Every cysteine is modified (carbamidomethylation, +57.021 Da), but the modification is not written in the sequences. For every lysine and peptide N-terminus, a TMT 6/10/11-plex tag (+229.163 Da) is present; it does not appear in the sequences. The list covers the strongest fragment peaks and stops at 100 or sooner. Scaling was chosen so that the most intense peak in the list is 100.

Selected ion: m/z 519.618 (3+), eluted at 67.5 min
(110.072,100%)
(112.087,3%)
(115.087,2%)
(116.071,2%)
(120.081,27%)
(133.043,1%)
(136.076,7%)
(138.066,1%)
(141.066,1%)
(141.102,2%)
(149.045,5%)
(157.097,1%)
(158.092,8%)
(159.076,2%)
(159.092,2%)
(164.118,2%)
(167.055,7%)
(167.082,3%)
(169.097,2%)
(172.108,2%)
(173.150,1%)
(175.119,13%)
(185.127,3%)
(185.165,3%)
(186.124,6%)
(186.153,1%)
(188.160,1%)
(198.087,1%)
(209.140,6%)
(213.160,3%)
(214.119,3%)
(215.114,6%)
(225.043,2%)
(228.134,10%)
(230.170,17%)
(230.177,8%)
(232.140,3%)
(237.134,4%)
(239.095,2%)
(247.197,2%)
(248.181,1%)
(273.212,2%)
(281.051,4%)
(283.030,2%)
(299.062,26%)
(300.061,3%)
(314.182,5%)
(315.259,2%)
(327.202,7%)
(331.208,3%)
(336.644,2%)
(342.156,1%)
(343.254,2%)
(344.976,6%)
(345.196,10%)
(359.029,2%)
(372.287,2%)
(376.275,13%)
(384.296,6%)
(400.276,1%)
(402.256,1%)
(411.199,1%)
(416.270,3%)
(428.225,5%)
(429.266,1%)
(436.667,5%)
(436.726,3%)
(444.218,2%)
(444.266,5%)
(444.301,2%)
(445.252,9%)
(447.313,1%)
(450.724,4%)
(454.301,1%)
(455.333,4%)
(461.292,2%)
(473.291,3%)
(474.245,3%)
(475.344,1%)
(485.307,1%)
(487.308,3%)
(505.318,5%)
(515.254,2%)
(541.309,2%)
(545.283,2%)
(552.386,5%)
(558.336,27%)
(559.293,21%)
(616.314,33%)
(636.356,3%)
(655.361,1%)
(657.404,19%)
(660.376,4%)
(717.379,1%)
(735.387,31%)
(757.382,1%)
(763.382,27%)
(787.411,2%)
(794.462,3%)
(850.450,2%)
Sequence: DVDGFHVINVGR
Probability: 0.99
Other contenders: none close
Modifications: only the fixed ones
Formula: C66[13C]4H110N19[15N]O20
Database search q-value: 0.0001
From protein: Bifunctional methylenetetrahydrofolate dehydrogenase/cyclohydrolase, mitochondrial (MTHFD2, P13995)
Species: Homo sapiens
Neutral mass: 1555.832 Da
Fragment assignments: {"immonium H": 110.072, "b4": 616.314, "a5": 735.387, "y5": 558.336, "immonium F": 120.081, "b5": 763.382, "b3": 559.293, "y6": 657.404, "tag ion": 230.170, "y1": 175.119, "b1": 345.196, "internal IN": 228.134, "y4": 445.252, "y1-NH3": 158.092, "internal VIN": 327.202, "internal HV-CO": 209.140, "y2-NH3": 215.114, "internal NV-CO": 186.124, "y4-NH3": 428.225, "b2": 444.266, "y3-NH3": 314.182, "internal HV": 237.134, "b6 2+": 450.724, "internal NV": 214.119, "y3": 331.208, "internal VI-CO": 185.165, "internal VI": 213.160, "y7": 794.462, "a2": 416.270, "y2": 232.140, "immonium R-NH3": 112.087, "y5-NH3": 541.309, "internal VG": 157.097, "internal GFH": 342.156}

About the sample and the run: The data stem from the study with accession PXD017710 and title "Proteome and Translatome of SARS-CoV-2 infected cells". Species of origin: Homo sapiens. Conditions of this sample: run type: fraction series; material: cells; fraction: 3. Digest: trypsin. Note that the data were acquired on Q Exactive HF with HCD fragmentation.